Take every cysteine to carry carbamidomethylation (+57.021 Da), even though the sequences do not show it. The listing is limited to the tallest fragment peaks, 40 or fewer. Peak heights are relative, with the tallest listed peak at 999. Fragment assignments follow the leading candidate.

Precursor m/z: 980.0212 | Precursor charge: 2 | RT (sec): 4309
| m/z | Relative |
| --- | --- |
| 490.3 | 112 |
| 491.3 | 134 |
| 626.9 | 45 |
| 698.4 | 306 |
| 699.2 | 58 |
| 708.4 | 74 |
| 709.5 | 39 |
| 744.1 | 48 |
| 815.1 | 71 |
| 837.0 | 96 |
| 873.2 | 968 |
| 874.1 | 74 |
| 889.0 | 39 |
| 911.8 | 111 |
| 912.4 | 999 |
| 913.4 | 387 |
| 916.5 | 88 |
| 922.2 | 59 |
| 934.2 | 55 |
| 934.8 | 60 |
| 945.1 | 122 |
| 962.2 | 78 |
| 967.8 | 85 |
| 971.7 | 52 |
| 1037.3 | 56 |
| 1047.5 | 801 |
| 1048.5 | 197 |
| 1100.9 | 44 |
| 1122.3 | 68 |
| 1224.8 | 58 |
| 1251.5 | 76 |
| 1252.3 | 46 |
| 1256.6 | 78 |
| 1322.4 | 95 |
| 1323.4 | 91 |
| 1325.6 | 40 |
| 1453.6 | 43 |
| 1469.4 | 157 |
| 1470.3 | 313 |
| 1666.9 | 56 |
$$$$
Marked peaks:
- 490.3: y4
- 708.4: y6 +AF
- 1047.5: y9 +PLE
- 873.2: y16++
- 912.4: b9
- 1122.3: b11 +PL
- 1251.5: b12 +E
- 1322.4: b13 +A
- 1469.4: b14 +F
- 837.0: y7 or y15++
- 709.5: y6 isotope
- 913.4: b9 isotope
- 1048.5: y9 isotope
- 1252.3: b12 isotope
- 1323.4: b13 isotope
Top hit: VDAANRLGDPLEAFPVFK
Reliability: probable, 90%
Elemental formula: C90H139N23O26
Monoisotopic mass: 1958.0262 Da
Mass error: +0.9 ppm
Share of listed intensity explained: 66%
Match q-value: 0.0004
Source protein: N-alpha-acetyltransferase 40 (NAA40, Q86UY6)
Position in protein: 29-46
Species: Homo sapiens
Measured neutral mass: 1958.028 Da

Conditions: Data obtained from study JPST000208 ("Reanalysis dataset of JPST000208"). The sample comes from Homo sapiens. The sample: material: cultured cells; health: colorectal cancer; mixed cell lines: SW480 (non-metastatic) and SW620 (metastatic). Enzymatic digestion was performed using trypsin. Mass spectrometer used: LTQ Orbitrap Velos. MS2 resolution: low (0.5 m/z tolerance).